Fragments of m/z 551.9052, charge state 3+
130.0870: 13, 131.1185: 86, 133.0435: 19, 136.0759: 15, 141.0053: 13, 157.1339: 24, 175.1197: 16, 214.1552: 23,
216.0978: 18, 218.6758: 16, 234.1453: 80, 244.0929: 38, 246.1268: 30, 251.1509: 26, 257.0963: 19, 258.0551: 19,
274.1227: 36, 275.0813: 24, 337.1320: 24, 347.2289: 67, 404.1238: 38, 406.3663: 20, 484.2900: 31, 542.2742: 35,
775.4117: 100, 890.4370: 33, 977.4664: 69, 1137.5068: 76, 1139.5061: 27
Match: LC(+57.02)NEC(+57.02)SDGSFHLSK
Probability: 99%
Error: +0.9 ppm; Share of listed intensity explained: 67%; Bond coverage: 8 of 13; Precursor neutral mass: 1652.694 Da
Fragment annotation:
  775.41 y7
  234.15 y2
  1137.51 y10
  977.47 y9
  347.23 y3
  404.12 int C(+57.02)NE
  244.09 int NE
  274.12 b2
  890.44 y8
  484.29 y4
  246.13 a2
  251.15 int HL
  275.08 int C(+57.02)N
  133.04 imm C(cam)
  216.10 int NE-CO
  130.09 y1-NH3

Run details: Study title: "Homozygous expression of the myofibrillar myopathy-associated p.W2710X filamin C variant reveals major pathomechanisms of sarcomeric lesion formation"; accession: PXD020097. The sample derives from Mus musculus. Sample conditions: material: soleus muscle fiber sarcoplasm, laser-microdissected; extract: tryptic digest. Protein digestion was performed with trypsin. Spectra were acquired on Q Exactive.